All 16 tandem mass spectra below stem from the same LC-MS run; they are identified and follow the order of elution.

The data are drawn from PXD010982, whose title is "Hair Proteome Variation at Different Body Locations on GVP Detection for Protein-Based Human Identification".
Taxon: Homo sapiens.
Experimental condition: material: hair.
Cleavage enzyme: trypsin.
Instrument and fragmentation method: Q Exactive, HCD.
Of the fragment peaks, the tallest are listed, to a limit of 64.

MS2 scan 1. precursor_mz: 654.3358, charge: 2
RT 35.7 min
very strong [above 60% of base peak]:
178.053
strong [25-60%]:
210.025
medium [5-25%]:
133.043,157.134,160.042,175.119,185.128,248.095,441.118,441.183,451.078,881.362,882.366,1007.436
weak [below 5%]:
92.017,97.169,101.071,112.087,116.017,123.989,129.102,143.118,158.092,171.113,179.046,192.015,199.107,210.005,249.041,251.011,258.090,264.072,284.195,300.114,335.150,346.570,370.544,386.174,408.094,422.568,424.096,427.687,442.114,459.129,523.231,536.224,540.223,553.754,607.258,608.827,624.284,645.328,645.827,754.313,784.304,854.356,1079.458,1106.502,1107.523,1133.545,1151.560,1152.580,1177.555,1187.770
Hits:
1) IAVGGFRAGSC[Carbamidomethyl]GR, strong, 90%
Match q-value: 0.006
Interpreted peaks: 1007.436 y10-NH3, 185.128 b2, 133.043 Imm-C(cam), 175.119 y1, 157.134 a2, 645.827 parent-NH3(2+), 1106.502 y11-NH3, 645.328 parent-H2O(2+), 607.258 y6, 112.087 Imm-R-NH3, 553.754 y11-NH3(2+), 158.092 y1-NH3, 1177.555 y12-NH3, 284.195 b3, 536.224 y5, 1133.545 b12

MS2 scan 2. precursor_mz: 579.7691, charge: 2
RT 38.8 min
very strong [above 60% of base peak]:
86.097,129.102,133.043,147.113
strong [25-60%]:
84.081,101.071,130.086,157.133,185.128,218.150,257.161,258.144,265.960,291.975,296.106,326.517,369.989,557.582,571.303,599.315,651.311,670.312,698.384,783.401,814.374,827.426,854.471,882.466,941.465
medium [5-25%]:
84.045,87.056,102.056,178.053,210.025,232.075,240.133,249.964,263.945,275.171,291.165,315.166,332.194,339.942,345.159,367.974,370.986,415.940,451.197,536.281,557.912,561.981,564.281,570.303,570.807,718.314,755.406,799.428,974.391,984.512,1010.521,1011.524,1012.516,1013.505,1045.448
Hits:
1) LAC[Carbamidomethyl]YSLC[Carbamidomethyl]SGK, very strong, 99%
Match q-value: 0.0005
Interpreted peaks: 86.097 Imm-L/I, 129.102 y1-H2O, 147.113 y1, 133.043 Imm-C(cam), 84.081 Imm-K-NH3, 651.311 y6, 157.133 a2, 130.086 y1-NH3, 814.374 y7, 185.128 b2, 451.197 y4, 345.159 b3, 564.281 y5, 1045.448 y9, 291.165 y3

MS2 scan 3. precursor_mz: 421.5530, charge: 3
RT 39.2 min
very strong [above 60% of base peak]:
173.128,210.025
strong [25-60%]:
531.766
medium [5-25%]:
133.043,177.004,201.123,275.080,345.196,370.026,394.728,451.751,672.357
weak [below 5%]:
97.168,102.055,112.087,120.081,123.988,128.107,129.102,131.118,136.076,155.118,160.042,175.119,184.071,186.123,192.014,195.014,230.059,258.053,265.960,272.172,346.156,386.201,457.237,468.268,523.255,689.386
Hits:
1) SLC[Carbamidomethyl]NVGFGRPR, very strong, 99%
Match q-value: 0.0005
Interpreted peaks: 173.128 a2, 531.766 y9(2+), 451.751 y8(2+), 133.043 Imm-C(cam), 345.196 y6(2+), 275.080 internal C[Carbamidomethyl]N, 201.123 b2, 672.357 y6-NH3, 394.728 y7(2+), 523.255 y9-NH3(2+), 689.386 y6, 175.119 y1, 272.172 y2, 120.081 Imm-F, 468.268 y4-NH3, 112.087 Imm-R-NH3

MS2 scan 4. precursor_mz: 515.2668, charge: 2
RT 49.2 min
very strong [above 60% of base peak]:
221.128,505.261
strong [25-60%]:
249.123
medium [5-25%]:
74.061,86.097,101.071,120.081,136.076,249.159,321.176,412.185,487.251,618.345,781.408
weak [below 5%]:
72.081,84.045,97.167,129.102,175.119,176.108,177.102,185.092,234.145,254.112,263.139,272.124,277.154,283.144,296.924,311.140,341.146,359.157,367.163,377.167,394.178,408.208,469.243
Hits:
1) TFYIPSSSK, very strong, 99%
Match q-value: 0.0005
Interpreted peaks: 221.128 a2, 505.261 y5, 249.123 b2, 781.408 y7, 136.076 Imm-Y, 120.081 Imm-F, 618.345 y6, 487.251 y5-H2O, 412.185 b3, 249.159 internal YI-CO, 321.176 y3, 74.061 a1, 86.097 Imm-L/I, 129.102 y1-H2O, 359.157 internal PSSS, 408.208 y4, 277.154 internal YI, 311.140 internal FY, 254.112 internal PSS-H2O, 234.145 y2, 283.144 internal FY-CO, 272.124 internal PSS, 185.092 internal PS, 394.178 b3-H2O

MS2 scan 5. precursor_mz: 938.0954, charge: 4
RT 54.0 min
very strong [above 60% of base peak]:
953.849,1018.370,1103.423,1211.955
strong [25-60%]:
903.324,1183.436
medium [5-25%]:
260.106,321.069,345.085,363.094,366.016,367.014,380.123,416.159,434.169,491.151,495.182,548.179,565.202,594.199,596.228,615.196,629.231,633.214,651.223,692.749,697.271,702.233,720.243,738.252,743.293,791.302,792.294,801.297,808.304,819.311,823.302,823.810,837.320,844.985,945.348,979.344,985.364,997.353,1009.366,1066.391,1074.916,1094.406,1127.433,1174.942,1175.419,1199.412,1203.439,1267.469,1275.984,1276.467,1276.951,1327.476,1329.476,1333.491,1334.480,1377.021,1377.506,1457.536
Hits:
1) VSSC[Carbamidomethyl]C[Carbamidomethyl]GSVC[Carbamidomethyl]SDQGC[Carbamidomethyl]GLETC[Carbamidomethyl]C[Carbamidomethyl]RPSC[Carbamidomethyl]C[Carbamidomethyl]QTTC[Carbamidomethyl]C[Carbamidomethyl]R, very strong, 99%
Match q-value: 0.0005
Interpreted peaks: 1018.370 y15(2+), 1103.423 y17(2+), 953.849 y14(2+), 1211.955 y19(2+), 1183.436 y18(2+), 903.324 y13(2+), 837.320 b8, 819.311 b8-H2O, 720.243 b7-H2O, 1074.916 y16(2+), 1267.469 y20-NH3(2+), 1275.984 y20(2+), 738.252 b7, 1009.366 y15-H2O(2+), 1329.476 y10, 697.271 y5, 823.810 y12(2+) isotope, 997.353 b9, 363.094 internal C[Carbamidomethyl]SD, 1094.406 y17-H2O(2+), 823.302 y12(2+), 491.151 internal C[Carbamidomethyl]SDQ, 596.228 y4, 979.344 b9-H2O, 1377.021 y22(2+), 743.293 y11(2+), 1199.412 b11, 651.223 b6, 633.214 b6-H2O, 985.364 y7, 321.069 internal C[Carbamidomethyl]C[Carbamidomethyl], 434.169 b4, 260.106 internal VC[Carbamidomethyl], 345.085 internal C[Carbamidomethyl]SD-H2O, 594.199 b5, 1203.439 y19-NH3(2+), 495.182 y3, 1333.491 y21(2+), 808.304 y19(3+), 416.159 b4-H2O, 1327.476 b12, 945.348 y14-NH3(2+)

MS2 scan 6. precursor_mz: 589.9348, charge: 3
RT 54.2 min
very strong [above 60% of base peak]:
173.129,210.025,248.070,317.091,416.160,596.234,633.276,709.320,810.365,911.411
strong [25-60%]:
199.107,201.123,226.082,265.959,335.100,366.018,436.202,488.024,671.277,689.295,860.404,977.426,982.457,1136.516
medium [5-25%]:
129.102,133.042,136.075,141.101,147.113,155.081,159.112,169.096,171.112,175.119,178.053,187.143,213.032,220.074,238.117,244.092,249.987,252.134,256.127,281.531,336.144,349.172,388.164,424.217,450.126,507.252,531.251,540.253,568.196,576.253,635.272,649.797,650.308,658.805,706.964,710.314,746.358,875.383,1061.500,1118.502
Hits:
1) SC[Carbamidomethyl]SVPTGPATTIC[Carbamidomethyl]SSDK, very strong, 99%
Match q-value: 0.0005
Interpreted peaks: 596.234 y5, 911.411 y8, 317.091 b3-H2O, 810.365 y7, 709.320 y6, 248.070 b2, 416.160 b4-H2O, 689.295 b7, 982.457 y9, 335.100 b3, 671.277 b7-H2O, 1136.516 y11, 436.202 y4, 199.107 internal PT, 171.112 internal PT-CO, 133.042 Imm-C(cam), 256.127 internal PTG, 1118.502 y11-H2O, 169.096 internal PA, 531.251 y10-H2O(2+), 141.101 internal PA-CO, 424.217 internal PTGPA, 540.253 y10(2+), 349.172 y3, 220.074 a2, 658.805 y13-H2O(2+), 238.117 internal PTG-H2O, 1061.500 y10-H2O, 450.126 internal C[Carbamidomethyl]SSD, 155.081 internal GP, 129.102 y1-H2O, 147.113 y1

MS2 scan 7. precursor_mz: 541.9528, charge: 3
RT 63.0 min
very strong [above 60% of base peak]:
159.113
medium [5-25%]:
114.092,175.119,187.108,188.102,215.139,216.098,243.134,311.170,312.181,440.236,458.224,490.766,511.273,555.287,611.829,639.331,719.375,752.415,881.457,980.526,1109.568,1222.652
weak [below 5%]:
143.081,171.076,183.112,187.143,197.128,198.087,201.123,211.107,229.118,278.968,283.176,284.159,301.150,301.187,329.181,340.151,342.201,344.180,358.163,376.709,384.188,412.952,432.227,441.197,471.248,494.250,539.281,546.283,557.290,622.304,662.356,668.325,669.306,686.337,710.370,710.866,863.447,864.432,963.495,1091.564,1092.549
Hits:
1) SVNTLEVELQAQHR, very strong, 99%
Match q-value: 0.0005
Interpreted peaks: 159.113 a2, 881.457 y7, 187.108 b2, 980.526 y8, 1109.568 y9, 639.331 y5, 752.415 y6, 511.273 y4, 216.098 internal NT, 175.119 y1, 312.181 y2, 243.134 internal LE, 719.375 y12(2+), 458.224 internal NTLE, 440.236 y3, 188.102 internal NT-CO, 311.170 internal NTL-H2O, 611.829 y10(2+), 215.139 internal TL, 555.287 y9(2+), 490.766 y8(2+), 1222.652 y10, 187.143 internal TL-CO, 198.087 internal NT-H2O, 329.181 internal NTL, 710.866 y12-NH3(2+), 229.118 internal EV, 622.304 y5-NH3, 344.180 internal TLE, 546.283 y9-H2O(2+), 201.123 internal EV-CO, 662.356 y11(2+), 1091.564 y9-H2O, 1092.549 y9-NH3, 342.201 internal LEV, 301.150 b3, 710.370 y12-H2O(2+), 864.432 y7-NH3, 197.128 internal TL-H2O, 963.495 y8-NH3, 863.447 y7-H2O, 432.227 y7-H2O(2+), 376.709 y6(2+), 340.151 internal EVE-H2O, 211.107 internal EV-H2O, 494.250 y4-NH3, 384.188 b4-H2O, 358.163 internal EVE, 471.248 internal LEVE

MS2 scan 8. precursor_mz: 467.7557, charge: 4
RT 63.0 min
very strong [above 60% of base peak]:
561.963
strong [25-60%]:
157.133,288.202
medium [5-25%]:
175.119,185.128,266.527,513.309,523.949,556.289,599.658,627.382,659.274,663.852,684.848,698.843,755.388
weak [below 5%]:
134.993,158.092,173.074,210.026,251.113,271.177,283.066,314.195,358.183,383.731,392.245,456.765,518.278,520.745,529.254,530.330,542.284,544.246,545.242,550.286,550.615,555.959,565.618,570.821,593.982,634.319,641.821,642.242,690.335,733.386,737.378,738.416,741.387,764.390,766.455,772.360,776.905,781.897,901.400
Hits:
1) ALNSRGEDLERPLELR, very strong, 99%
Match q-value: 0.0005
Interpreted peaks: 561.963 y14(3+), 157.133 a2, 288.202 y2, 513.309 y8(2+), 599.658 y15(3+), 627.382 y5, 523.949 y13(3+), 185.128 b2, 175.119 y1, 663.852 y11(2+), 392.245 y6(2+), 570.821 y9(2+), 456.765 y7(2+), 314.195 y5(2+), 158.092 y1-NH3, 766.455 y6-NH3, 776.905 y13-NH3(2+), 733.386 y12-NH3(2+), 271.177 a3, 781.897 b14-H2O(2+), 383.731 y6-NH3(2+), 530.330 y4, 358.183 internal NSR

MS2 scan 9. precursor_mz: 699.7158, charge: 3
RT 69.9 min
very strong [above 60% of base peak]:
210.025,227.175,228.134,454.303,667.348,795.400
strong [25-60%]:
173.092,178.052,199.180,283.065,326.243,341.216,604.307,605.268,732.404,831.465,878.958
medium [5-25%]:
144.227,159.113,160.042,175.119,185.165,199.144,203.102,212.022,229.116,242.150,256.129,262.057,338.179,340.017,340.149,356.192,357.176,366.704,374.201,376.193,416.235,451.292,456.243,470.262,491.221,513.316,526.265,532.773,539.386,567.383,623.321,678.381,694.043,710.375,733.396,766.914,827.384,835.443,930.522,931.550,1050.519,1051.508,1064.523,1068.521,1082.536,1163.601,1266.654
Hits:
1) VLQSHISDTSVVVKLDNSR, very strong, 98%
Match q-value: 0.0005
Interpreted peaks: 604.307 y5, 732.404 y6, 341.216 b3, 831.465 y7, 878.958 y16(2+), 1068.521 b10, 366.704 y6(2+), 185.165 a2, 376.193 y3, 1266.654 b12, 930.522 y8, 175.119 y1, 1050.519 b10-H2O, 766.914 y14(2+), 710.375 y13(2+), 1051.508 b10-NH3, 678.381 b6, 491.221 y4, 694.043 parent-NH3(3+), 526.265 b10-NH3(2+), 835.443 y15(2+), 416.235 y7(2+), 338.179 internal SHI

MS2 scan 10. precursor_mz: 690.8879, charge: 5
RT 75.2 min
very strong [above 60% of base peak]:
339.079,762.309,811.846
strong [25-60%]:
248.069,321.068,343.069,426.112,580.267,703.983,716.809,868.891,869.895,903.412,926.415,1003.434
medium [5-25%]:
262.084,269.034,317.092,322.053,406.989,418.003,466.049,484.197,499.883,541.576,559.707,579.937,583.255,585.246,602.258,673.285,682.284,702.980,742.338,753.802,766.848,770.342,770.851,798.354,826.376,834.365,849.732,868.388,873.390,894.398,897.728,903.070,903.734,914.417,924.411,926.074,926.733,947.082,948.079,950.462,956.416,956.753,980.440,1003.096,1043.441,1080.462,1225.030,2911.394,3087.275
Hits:
1) VSC[Carbamidomethyl]HTTC[Carbamidomethyl]YRPTC[Carbamidomethyl]VISTC[Carbamidomethyl]PRPLC[Carbamidomethyl]C[Carbamidomethyl]ASSC[Carbamidomethyl]C[Carbamidomethyl], strong, 90%
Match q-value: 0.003
Interpreted peaks: 811.846 b13(2+), 339.079 y2, 762.309 b12(2+), 868.891 b14(2+) isotope, 321.068 y2-H2O, 426.112 y3, 868.388 b14(2+), 956.753 b23(3+) isotope, 849.732 b21(3+), 903.070 b22(3+), 585.246 b5, 673.285 b11-H2O(2+), 484.197 b4, 956.416 b23(3+), 3087.275 y25-NH3, 753.802 b12-NH3(2+), 541.576 b13(3+), 583.255 b9(2+)

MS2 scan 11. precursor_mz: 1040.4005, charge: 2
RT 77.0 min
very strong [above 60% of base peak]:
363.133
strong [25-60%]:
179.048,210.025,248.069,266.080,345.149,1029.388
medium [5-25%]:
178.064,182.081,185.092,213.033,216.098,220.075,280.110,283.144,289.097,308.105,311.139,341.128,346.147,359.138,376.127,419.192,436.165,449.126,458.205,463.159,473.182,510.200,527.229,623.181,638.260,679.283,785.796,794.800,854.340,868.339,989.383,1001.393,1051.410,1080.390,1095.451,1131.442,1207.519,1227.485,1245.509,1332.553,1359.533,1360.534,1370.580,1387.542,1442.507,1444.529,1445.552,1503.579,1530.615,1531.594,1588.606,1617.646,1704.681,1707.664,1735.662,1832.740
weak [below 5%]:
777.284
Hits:
1) SC[Carbamidomethyl]QSSC[Carbamidomethyl]YRPTC[Carbamidomethyl]GSGFYY, very strong, 99%
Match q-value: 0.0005
Interpreted peaks: 1029.388 b8, 345.149 y2, 248.069 b2, 1704.681 y14, 1735.662 b15, 1207.519 y10, 1617.646 y13, 1531.594 b13, 1588.606 b14, 1707.664 a15, 283.144 internal FY-CO, 1530.615 y12, 376.127 b3, 289.097 internal C[Carbamidomethyl]Q, 1370.580 y11, 1051.410 y9, 1227.485 b10, 794.800 b14(2+), 1444.529 b12, 868.339 b15(2+), 463.159 b4, 785.796 b14-H2O(2+), 216.098 internal QS, 311.139 internal FY, 182.081 y1, 1001.393 a8, 1503.579 a13, 220.075 a2, 1832.740 y15, 359.138 internal PTC[Carbamidomethyl], 341.128 internal PTC[Carbamidomethyl]-H2O

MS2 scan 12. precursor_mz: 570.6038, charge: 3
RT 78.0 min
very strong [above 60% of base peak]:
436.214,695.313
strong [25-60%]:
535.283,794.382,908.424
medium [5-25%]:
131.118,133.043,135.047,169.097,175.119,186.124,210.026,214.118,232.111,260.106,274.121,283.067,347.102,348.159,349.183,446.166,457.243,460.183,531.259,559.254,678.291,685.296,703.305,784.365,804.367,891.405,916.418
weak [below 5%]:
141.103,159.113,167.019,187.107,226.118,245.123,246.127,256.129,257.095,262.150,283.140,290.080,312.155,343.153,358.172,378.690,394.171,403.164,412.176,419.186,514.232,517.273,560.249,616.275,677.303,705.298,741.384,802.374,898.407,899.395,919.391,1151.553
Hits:
1) LC[Carbamidomethyl]EGVGSVNVC[Carbamidomethyl]VSSSR, very strong, 99%
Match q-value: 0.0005
Interpreted peaks: 695.313 y6, 436.214 y4, 535.283 y5, 908.424 y8, 794.382 y7, 685.296 b7-H2O, 133.043 Imm-C(cam), 186.124 internal VN-CO, 214.118 internal VN, 274.121 b2, 349.183 y3, 559.254 b5, 232.111 internal VC[Carbamidomethyl]-CO, 175.119 y1, 916.418 b9, 347.102 internal C[Carbamidomethyl]EG, 703.305 b7, 260.106 internal VC[Carbamidomethyl], 531.259 a5, 784.365 b8-H2O, 446.166 internal C[Carbamidomethyl]EGV, 891.405 y8-NH3, 678.291 y6-NH3, 348.159 y6(2+), 460.183 b4, 169.097 internal SV-H2O, 616.275 b6, 899.395 b9-NH3, 290.080 internal C[Carbamidomethyl]E, 898.407 b9-H2O, 677.303 y6-H2O, 246.127 a2, 262.150 y2, 419.186 y4-NH3, 802.374 b8, 358.172 internal GSVN, 159.113 internal SV-CO, 245.123 y2-NH3, 187.107 internal SV, 403.164 b3, 517.273 y5-H2O, 1151.553 y11

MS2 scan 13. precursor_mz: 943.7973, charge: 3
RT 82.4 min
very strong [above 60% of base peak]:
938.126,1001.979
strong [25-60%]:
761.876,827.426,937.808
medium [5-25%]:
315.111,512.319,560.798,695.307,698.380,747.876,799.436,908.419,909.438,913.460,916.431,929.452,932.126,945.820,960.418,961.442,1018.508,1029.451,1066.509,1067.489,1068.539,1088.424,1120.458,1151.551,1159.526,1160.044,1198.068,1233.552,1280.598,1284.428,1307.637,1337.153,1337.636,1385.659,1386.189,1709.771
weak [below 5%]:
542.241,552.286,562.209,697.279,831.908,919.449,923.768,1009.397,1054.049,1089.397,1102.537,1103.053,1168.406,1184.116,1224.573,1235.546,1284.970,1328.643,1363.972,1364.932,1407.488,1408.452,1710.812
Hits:
1) RLLEGEEHRLC[Carbamidomethyl]EGVGSVNVC[Carbamidomethyl]VSSSR, strong, 90%
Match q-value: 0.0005
Interpreted peaks: 938.126 parent-NH3(3+), 1001.979 y18(2+), 827.426 b7, 937.808 parent-H2O(3+), 761.876 b12(2+), 1307.637 y13, 1159.526 y21(2+), 512.319 b4, 1151.551 y11, 1337.153 y24(2+), 698.380 b6, 1066.509 y19(2+), 560.798 b9(2+), 908.419 y8, 1018.508 b18(2+), 1709.771 y16, 799.436 a7, 695.307 y6, 1280.598 y23(2+), 552.286 b9-NH3(2+), 1328.643 y24-NH3(2+)

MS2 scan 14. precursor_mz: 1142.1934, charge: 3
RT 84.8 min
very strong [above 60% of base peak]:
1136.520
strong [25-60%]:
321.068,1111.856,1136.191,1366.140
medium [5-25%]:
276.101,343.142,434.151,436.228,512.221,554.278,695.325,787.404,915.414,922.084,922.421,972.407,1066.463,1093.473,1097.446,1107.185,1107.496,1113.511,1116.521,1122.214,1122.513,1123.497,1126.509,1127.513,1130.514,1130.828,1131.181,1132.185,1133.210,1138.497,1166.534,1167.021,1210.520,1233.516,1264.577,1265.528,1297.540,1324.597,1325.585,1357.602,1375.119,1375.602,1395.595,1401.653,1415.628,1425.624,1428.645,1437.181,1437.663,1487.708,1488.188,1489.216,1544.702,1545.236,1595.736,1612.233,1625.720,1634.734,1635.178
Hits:
1) C[Carbamidomethyl]C[Carbamidomethyl]ITAAPYRGISC[Carbamidomethyl]YRGLTGGFGSHSVC[Carbamidomethyl]GGFR, strong, 90%
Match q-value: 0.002
Interpreted peaks: 1136.520 parent-NH3(3+), 1366.140 y25-NH3(2+), 1136.191 parent-H2O(3+), 321.068 b2, 1401.653 y26-NH3(2+), 1487.708 y28-NH3(2+), 915.414 b15(2+), 1595.736 y16, 1425.624 y14, 1093.473 b9, 1625.720 b30(2+), 434.151 b3, 1324.597 y13, 1437.181 y27-NH3(2+), 1166.534 y22(2+), 436.228 y4, 695.325 y6

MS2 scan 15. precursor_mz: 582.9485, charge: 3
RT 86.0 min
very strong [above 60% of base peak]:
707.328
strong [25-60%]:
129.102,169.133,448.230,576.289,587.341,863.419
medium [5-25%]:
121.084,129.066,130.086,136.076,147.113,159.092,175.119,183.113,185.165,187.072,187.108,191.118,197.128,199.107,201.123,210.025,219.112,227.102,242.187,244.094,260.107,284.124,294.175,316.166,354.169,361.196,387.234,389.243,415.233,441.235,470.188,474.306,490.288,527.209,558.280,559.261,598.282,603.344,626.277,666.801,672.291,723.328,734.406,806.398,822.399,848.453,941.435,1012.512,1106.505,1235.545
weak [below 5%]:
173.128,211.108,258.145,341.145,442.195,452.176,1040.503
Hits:
1) FAPVPEGGEGVMQSWR, very strong, 99%
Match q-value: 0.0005
Interpreted peaks: 707.328 y5, 576.289 y4, 448.230 y3, 169.133 internal PV-CO, 863.419 y7, 175.119 y1, 191.118 a2, 470.188 internal PEGGE, 1106.505 y10, 197.128 internal PV, 227.102 internal PE, 219.112 b2, 199.107 internal PE-CO, 527.209 internal PEGGEG, 316.166 b3, 666.801 y12(2+), 941.435 b10, 559.261 y4-NH3, 354.169 y5(2+), 284.124 internal PEG, 415.233 b4, 806.398 y6, 361.196 y2, 187.072 internal EG, 1012.512 a11, 159.092 Imm-W, 558.280 y4-H2O, 244.094 internal EGG, 1235.545 y11, 260.107 internal MQ, 341.145 internal PEGG, 1040.503 b11
Probable second peptide in the scan: IKVLDVNDNFPTLEK/3 at m/z 582.32, with 147.113 y1, 242.187 b2, 490.288 y4, 587.341 y5, 734.406 y6, 848.453 y7

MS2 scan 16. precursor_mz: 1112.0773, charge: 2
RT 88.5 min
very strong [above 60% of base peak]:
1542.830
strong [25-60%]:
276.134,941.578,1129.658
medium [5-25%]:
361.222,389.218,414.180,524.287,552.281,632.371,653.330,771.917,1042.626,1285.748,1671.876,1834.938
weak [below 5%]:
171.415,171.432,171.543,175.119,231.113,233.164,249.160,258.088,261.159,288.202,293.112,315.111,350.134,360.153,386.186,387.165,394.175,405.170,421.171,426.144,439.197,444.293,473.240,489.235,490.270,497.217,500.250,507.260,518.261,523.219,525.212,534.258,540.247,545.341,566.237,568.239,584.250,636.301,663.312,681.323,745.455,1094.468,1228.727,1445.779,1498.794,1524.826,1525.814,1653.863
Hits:
1) GAFLYEPC[Carbamidomethyl]GVSTPVLSTGVLR, very strong, 99%
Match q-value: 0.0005
Interpreted peaks: 1542.830 y15, 1129.658 y11, 941.578 y9, 276.134 b3, 1671.876 y16, 771.917 y15(2+), 389.218 b4, 1285.748 y13, 1042.626 y10, 1834.938 y17, 632.371 y6, 414.180 internal PC[Carbamidomethyl]GV, 653.330 a6, 361.222 a4, 524.287 a5, 552.281 b5, 745.455 y7, 681.323 b6, 1228.727 y12, 1445.779 y14, 175.119 y1, 293.112 internal YE, 1653.863 y16-H2O, 315.111 internal PC[Carbamidomethyl]G, 545.341 y5, 1525.814 y15-NH3, 261.159 internal FL, 1524.826 y15-H2O, 663.312 b6-H2O, 444.293 y4, 288.202 y2, 233.164 internal FL-CO